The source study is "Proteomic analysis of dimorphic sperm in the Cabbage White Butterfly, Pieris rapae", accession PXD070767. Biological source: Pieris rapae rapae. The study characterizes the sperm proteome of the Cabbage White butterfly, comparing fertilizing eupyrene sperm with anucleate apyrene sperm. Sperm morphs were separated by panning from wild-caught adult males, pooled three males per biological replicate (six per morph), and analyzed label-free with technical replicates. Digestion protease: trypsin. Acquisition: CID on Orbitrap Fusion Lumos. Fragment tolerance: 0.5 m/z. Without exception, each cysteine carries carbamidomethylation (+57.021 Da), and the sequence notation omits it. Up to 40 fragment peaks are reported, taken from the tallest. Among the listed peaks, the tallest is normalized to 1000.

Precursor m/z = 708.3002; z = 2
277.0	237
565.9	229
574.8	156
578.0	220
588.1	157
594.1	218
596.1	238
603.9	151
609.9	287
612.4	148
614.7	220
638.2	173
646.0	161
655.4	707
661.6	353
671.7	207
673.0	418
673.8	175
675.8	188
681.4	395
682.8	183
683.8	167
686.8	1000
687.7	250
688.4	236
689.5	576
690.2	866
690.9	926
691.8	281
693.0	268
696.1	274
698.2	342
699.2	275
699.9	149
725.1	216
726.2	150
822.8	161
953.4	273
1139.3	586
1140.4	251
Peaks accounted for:
m/z 596.1: y4
m/z 725.1: y5
m/z 953.4: y7
m/z 1139.3: y9
m/z 277.0: b2
m/z 578.0: b5
m/z 1140.4: y9 13C
Peptide: FEGEDLEYEER
Conf.: 99%
Modified residues: none | Mass error: -2.1 ppm | Share of listed intensity explained: 16% | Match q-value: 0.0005 | Neutral mass: 1414.586 Da | Residues the ladder does not order: F1-E2, G3-E4, Y8-R11